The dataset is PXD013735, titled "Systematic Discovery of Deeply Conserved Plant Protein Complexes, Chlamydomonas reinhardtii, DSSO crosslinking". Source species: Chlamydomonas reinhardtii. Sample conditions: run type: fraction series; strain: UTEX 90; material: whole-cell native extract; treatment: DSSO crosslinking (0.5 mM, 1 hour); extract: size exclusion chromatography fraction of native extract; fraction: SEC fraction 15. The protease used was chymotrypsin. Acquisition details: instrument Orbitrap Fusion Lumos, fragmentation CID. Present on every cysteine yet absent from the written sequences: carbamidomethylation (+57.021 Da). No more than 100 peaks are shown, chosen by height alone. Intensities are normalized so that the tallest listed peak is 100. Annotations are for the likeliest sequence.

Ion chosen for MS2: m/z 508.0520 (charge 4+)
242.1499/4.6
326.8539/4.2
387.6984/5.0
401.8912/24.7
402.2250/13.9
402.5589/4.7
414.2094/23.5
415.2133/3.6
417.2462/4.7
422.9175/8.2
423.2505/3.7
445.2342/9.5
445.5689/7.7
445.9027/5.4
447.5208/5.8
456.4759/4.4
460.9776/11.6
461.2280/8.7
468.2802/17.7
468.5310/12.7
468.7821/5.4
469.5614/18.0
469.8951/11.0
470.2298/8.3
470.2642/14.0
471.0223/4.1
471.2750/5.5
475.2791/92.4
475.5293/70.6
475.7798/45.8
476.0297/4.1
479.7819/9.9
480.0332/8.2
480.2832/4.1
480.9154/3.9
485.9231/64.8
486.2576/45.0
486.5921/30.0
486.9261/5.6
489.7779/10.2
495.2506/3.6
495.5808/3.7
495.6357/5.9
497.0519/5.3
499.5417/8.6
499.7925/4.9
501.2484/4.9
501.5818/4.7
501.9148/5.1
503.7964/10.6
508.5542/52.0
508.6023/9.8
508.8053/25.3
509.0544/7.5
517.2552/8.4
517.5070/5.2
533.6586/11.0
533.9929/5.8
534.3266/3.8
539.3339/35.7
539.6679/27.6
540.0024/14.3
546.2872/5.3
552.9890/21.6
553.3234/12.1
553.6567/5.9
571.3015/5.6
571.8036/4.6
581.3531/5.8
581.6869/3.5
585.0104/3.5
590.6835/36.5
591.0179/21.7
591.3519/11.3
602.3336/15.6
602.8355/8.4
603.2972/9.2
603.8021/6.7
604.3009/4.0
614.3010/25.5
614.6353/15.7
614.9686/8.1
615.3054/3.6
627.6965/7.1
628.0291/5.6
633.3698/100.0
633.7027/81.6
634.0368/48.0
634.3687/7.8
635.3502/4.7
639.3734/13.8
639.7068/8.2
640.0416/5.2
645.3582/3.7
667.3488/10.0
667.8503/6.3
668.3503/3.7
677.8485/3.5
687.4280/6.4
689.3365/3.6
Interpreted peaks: 687.4280 = y11(2+); 539.3339 = y13(3+) +NK; 414.2094 = b4; 422.9175 = b11(3+); 552.9890 = b14(3+) +PRH; 590.6835 = b15(3+) +I; 633.3698 = b16(3+) +Q; 242.1499 = y2-H2O; 503.7964 = precursor-NH3(4+); 415.2133 = b4 M+1; 423.2505 = b11(3+) M+1; 539.6679 = y13(3+) M+1; 540.0024 = y13(3+) M+2; 553.3234 = b14(3+) M+1; 553.6567 = b14(3+) M+2; 591.0179 = b15(3+) M+1; 591.3519 = b15(3+) M+2; 633.7027 = b16(3+) M+1; 634.0368 = b16(3+) M+2; 634.3687 = b16(3+) M+3
ID: AARDNKKNRIVPRHIQL 80%
Precursor neutral mass: 2028.179 Da